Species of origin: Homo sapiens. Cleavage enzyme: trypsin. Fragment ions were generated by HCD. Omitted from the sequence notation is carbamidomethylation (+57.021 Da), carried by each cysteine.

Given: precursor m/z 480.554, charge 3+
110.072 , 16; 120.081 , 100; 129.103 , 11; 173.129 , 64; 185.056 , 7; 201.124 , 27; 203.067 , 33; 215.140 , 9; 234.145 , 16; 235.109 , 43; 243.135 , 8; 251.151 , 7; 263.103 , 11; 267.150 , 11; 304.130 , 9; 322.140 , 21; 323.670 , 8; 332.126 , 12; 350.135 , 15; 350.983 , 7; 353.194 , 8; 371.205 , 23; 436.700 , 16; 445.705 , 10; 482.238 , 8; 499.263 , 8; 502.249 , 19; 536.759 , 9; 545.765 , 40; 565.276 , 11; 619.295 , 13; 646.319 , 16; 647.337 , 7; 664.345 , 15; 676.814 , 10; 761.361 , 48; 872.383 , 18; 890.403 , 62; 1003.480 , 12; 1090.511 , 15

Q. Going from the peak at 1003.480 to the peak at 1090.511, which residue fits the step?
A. It works out to 87.031, which fits serine (S) (residue mass 87.032).

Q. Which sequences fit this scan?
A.
1. SN[+0.9840]FSLEDFQHSK	99%

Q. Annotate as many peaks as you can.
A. imm F = 120.081; internal SL-CO = 173.129; y7 = 890.403; y6 = 761.361; internal FS = 235.109; y9²⁺ = 545.765; b2 = 203.067; internal SL = 201.124; y3 = 371.205; a3 = 322.140; y8²⁺ = 502.249; y7-H2O = 872.383; y2 = 234.145; y7-H2O²⁺ = 436.700; imm H = 110.072; b3 = 350.135; y9 = 1090.511; y10²⁺ = 619.295; y8 = 1003.480; b3-H2O = 332.126; y1-H2O = 129.103; internal N[+0.9840]F = 263.103; y11²⁺ = 676.814; y7²⁺ = 445.705; y9-H2O²⁺ = 536.759; internal LE-CO = 215.140; y3-H2O = 353.194; y4 = 499.263; y4-NH3 = 482.238; internal LE = 243.135; y5²⁺ = 323.670; b2-H2O = 185.056

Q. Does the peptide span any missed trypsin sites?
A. No missed sites.

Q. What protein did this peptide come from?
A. 3-keto-steroid reductase/17-beta-hydroxysteroid dehydrogenase 7 (HSD17B7, P56937), residues 177 to 188.

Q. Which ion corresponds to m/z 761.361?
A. The ion y6 gives the peak at m/z 761.361; it corresponds to the last 6 residues (DFQHSK), charge 1+.

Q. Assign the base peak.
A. Peak m/z 120.081 -> imm F: the immonium ion of phenylalanine.